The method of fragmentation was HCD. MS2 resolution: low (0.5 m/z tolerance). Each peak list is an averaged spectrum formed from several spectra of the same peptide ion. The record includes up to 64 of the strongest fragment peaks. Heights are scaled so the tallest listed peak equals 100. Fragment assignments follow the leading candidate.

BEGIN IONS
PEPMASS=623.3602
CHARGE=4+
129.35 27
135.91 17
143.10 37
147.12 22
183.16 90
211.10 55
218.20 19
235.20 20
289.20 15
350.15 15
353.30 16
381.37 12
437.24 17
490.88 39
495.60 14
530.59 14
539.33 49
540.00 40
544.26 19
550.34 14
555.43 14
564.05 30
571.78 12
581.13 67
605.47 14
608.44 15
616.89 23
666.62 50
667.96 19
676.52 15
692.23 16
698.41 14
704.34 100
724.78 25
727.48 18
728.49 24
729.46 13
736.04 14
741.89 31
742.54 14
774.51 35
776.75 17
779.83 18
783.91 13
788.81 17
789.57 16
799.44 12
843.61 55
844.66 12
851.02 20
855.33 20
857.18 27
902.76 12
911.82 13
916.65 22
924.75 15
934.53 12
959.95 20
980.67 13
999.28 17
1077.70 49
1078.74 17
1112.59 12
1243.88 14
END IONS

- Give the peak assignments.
  - 147.12: y(1)+ +K
- 218.20: y(2)+ +A
- 289.20: y(3)+ +A
- 544.26: y(6)+ +AAL
- 728.49: y(8)+ +AL
- 843.61: y(9)+ +D
- 980.67: y(10)+ +H
- 490.88: y(10)++
- 1077.70: y(11)+ +P
- 539.33: y(11)++
- 667.96: y(14)++ +GTV
- 724.78: y(15)++ +L
- 788.81: y(16)++ +Q
- 857.18: y(17)++ +H
- 999.28: y(20)++ +GNL
- 666.62: y(20)+++
- 704.34: y(21)+++ +I
- 1112.59: y(22)++ +L
- 741.89: y(22)+++
- 774.51: y(23)+++ +P
- 381.37: b(4)+
- 550.34: b(16)+++
- 143.10: a(2)+
- 353.30: a(4)+
- 729.46: y(8)+ isotope
- 844.66: y(9)+ isotope
- 1078.74: y(11)+ isotope

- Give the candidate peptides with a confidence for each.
  GLPLIGNLHQLGTVPHDALAALAAK
Assignment confidence: firm